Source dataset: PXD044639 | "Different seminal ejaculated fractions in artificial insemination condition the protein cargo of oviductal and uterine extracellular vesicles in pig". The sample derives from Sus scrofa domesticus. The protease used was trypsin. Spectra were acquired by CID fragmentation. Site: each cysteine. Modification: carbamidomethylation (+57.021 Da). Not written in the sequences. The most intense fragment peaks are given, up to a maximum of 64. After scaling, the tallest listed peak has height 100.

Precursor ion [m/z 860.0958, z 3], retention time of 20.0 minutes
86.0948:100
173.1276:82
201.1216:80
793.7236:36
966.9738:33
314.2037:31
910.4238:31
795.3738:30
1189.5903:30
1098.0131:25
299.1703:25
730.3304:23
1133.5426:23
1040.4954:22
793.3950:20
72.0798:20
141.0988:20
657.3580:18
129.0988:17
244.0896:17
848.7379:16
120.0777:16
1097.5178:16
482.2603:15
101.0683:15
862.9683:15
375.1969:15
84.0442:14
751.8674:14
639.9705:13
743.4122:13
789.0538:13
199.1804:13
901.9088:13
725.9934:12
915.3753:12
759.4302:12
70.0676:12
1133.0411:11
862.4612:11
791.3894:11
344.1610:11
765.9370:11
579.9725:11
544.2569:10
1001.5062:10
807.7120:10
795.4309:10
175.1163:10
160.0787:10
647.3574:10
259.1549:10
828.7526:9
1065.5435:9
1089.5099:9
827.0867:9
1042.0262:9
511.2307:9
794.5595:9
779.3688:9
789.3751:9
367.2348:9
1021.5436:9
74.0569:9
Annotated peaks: y1 at 175.1163 | y6 at 657.3580 | y13²⁺ at 751.8674 | y14²⁺ at 795.3738 | y16²⁺ at 910.4238 | y17²⁺ at 966.9738 | y18²⁺ at 1040.4954 | y19²⁺ at 1097.5178 | y20²⁺ at 1133.0411 | y21²⁺ at 1189.5903 | b2 at 201.1216 | b3 at 314.2037 | b7 at 759.4302 | y16-NH3²⁺ at 901.9088 | b4-H2O at 367.2348 | b5-NH3 at 482.2603 | a2 at 173.1276 | int(LAN) at 299.1703 | int(NFL) at 375.1969 | immonium P at 70.0676 | immonium V at 72.0798 | immonium E-H2O at 84.0442 | immonium L/I at 86.0948 | immonium F at 120.0777 | y19²⁺+i at 1098.0131 | y20²⁺+i at 1133.5426
Peptide matches:
  TVLANFLTESSDITEYHPTQGVR: 90%
Modifications: none
Calculated mass: 2577.2711 Da
Protein: Intraflagellar transport protein 22 homolog (IFT22, A0A8D2BLS8)
Residues: 17-39
Observed mass: 2577.266 Da